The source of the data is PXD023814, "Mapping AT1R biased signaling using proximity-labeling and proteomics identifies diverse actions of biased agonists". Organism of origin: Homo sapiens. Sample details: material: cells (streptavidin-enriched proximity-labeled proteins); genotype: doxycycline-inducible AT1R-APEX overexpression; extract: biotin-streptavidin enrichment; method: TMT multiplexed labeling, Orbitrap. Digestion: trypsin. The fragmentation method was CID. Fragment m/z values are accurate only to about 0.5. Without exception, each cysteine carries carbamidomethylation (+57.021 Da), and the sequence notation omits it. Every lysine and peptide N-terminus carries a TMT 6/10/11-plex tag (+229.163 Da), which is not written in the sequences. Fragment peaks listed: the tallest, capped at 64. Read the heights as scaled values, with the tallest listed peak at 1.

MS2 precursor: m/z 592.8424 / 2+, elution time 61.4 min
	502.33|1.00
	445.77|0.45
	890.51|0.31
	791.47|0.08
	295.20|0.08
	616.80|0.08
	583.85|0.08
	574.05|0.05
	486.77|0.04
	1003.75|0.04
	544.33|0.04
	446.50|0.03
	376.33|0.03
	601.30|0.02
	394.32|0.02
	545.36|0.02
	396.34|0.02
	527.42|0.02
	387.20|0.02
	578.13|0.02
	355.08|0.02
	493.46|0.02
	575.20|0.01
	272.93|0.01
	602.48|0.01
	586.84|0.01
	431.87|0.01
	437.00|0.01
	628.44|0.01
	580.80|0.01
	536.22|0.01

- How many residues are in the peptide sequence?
  Length: 8 residues.

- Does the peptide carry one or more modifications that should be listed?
  No reportable modification.

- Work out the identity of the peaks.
  295.20 = y2 +LY, 394.32 = y3 +V, 628.44 = b4, 791.47 = b5 +Y, 890.51 = b6 +V, 1003.75 = b7 +L, 376.33 = y3-H2O, 583.85 = precursor-H2O(2+)

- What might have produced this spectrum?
  LSPTYVLY 0.99

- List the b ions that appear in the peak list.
  b4, b5, b6 and b7.